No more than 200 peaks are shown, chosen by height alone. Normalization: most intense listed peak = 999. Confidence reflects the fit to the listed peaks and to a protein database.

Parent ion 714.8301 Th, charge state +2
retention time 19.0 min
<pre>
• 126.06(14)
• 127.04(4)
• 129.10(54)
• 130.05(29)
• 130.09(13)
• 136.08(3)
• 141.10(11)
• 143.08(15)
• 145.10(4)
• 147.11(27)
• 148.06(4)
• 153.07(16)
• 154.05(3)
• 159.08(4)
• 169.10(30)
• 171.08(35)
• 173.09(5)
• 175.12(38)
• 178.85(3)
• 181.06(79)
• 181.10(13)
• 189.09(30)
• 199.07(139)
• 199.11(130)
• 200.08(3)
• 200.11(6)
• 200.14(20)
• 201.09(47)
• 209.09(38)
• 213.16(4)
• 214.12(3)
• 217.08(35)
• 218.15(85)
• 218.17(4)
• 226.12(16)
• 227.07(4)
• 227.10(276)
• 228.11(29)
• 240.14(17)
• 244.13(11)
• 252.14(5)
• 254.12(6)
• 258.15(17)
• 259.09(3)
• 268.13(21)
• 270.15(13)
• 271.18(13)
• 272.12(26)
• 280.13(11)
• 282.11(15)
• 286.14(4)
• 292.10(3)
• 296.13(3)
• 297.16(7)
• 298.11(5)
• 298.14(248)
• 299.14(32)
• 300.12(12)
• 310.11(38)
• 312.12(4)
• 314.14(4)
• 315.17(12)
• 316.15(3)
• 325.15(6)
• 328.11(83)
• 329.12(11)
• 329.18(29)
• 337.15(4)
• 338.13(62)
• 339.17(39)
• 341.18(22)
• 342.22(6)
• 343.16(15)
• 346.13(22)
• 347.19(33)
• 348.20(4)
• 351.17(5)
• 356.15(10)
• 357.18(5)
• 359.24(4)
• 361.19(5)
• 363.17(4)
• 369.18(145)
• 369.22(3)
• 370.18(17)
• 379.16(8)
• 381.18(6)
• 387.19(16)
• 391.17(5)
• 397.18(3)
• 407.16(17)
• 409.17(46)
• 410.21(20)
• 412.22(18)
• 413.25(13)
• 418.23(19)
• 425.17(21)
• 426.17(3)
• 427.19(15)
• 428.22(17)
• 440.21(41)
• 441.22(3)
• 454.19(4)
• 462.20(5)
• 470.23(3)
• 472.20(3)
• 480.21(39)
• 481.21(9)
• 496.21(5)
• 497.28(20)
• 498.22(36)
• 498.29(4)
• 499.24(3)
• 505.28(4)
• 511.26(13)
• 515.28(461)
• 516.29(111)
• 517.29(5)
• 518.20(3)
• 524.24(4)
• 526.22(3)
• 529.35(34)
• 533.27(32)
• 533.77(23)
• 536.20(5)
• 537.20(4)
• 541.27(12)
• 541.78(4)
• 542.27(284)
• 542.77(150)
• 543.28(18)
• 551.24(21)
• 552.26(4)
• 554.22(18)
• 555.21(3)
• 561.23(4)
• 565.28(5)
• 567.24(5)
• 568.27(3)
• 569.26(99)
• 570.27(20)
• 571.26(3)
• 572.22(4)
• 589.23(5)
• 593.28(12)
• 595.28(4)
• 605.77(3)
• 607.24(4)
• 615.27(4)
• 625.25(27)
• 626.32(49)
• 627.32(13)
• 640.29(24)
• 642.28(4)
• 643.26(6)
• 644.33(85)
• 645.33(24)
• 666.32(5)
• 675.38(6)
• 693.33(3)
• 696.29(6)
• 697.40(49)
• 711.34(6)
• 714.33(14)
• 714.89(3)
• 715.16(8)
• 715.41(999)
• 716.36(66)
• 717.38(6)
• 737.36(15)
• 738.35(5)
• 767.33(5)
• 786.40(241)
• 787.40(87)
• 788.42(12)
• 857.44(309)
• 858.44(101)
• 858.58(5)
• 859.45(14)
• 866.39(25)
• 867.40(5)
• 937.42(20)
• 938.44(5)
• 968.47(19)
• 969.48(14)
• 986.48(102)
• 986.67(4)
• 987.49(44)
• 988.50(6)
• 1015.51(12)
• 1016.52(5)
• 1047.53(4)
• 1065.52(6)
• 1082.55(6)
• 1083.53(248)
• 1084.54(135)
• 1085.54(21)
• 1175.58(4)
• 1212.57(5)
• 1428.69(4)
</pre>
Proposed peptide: ESEPQ(deam)AAAEPAEAK (confidence 0.99)
Modified residues: deamidation on Q5
Calculated monoisotopic mass: 1427.6416 Da
Share of listed intensity explained: 66%
Bonds covered: 11 of 13
Protein match: Brain acid soluble protein 1 (BASP1, P80723)
Observed mass: 1427.646 Da
Peak identities: 147.11 y1, 218.15 y2, 347.19 y3, 418.23 y4, 515.28 y5, 644.33 y6, 786.40 y8, 857.44 y9, 986.48 y10, 1083.53 y11, 542.27 y11^2, 1212.57 y12, 217.08 b2, 346.13 b3, 572.22 b5, 643.26 b6, 129.10 y1-H2O, 130.09 y1-NH3, 200.14 y2-H2O, 329.18 y3-H2O, 497.28 y5-H2O, 626.32 y6-H2O, 968.47 y10-H2O, 1065.52 y11-H2O, 533.27 y11-H2O^2, 199.07 b2-H2O, 328.11 b3-H2O, 425.17 b4-H2O, 554.22 b5-H2O, 625.25 b6-H2O, 696.29 b7-H2O, 189.09 a2, 141.10 internal PA-CO, 143.08 internal AA, 169.10 internal PA, 173.09 internal Q(deam)A-CO, 199.11 internal EP-CO, 201.09 internal Q(deam)A, 209.09 internal EP-H2O, 214.12 internal AAA, 227.10 internal EP, 272.12 internal Q(deam)AA, 296.13 internal SEP-H2O, 298.14 internal PQ(deam)A, 314.14 internal SEP, 338.13 internal EPQ(deam)-H2O, 343.16 internal Q(deam)AAA, 356.15 internal EPQ(deam), 369.18 internal PQ(deam)AA, 440.21 internal PQ(deam)AAA, 569.26 internal PQ(deam)AAAE, 200.08 b2-H2O iso1, 200.11 internal EP-CO iso1, 228.11 internal EP iso1, 299.14 internal PQ(deam)A iso1, 329.12 b3-H2O iso1, 348.20 y3 iso1, 370.18 internal PQ(deam)AA iso1, 426.17 b4-H2O iso1, 516.29 y5 iso1, 517.29 y5 iso2, 533.77 y11-H2O^2 iso1, 542.77 y11^2 iso1, 543.28 y11^2 iso2, 555.21 b5-H2O iso1, 570.27 internal PQ(deam)AAAE iso1, 627.32 y6-H2O iso1, 645.33 y6 iso1, 787.40 y8 iso1, 858.44 y9 iso1, 859.45 y9 iso2, 969.48 y10-H2O iso1, 987.49 y10 iso1, 988.50 y10 iso2, 1084.54 y11 iso1, 1085.54 y11 iso2

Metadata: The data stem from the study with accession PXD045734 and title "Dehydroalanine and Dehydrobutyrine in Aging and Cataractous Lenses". The sample was obtained from Homo sapiens. The sample: material: lens fiber cells; extract: urea-insoluble fraction. enzyme=trypsin. How were the spectra acquired? On Q Exactive, using HCD.